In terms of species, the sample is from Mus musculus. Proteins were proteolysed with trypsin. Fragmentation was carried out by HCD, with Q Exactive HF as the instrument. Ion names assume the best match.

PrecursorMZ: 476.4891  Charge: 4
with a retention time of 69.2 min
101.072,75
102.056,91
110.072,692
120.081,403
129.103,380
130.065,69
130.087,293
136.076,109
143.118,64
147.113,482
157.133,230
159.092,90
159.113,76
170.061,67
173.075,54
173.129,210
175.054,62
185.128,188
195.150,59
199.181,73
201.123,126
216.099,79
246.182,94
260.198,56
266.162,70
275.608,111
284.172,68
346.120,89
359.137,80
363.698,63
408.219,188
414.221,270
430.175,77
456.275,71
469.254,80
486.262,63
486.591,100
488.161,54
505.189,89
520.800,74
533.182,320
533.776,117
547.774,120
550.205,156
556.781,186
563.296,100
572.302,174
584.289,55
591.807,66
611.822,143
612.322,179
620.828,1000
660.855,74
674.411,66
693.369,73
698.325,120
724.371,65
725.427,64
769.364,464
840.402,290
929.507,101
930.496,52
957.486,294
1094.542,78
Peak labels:
147.113,y1 +K
284.172,y2 +H
456.275,y8^2+
520.800,y9^2+ +E
572.302,y10^2+ +C
620.828,y11^2+ +P
414.221,y11^3+
175.054,b2 +AC
346.120,b4 +GN
550.205,b6 +FG
129.103,y1-H2O
130.087,y1-NH3
266.162,y2-H2O
563.296,y10-H2O^2+
611.822,y11-H2O^2+
533.182,b6-NH3
173.129,int VT-CO
201.123,int VT
102.056,immonium E
110.072,immonium H
120.081,immonium F
612.322,y11-H2O^2+ iso1
Candidate sequences: {"ACGNFGIPCELRVTSAHK": "almost certain"}
Modifications: none
Elemental formula: C81H131N25O24S2
Monoisotopic mass: 1901.9240 Da
Mass error: +1.7 ppm
Precursor neutral mass: 1901.927 Da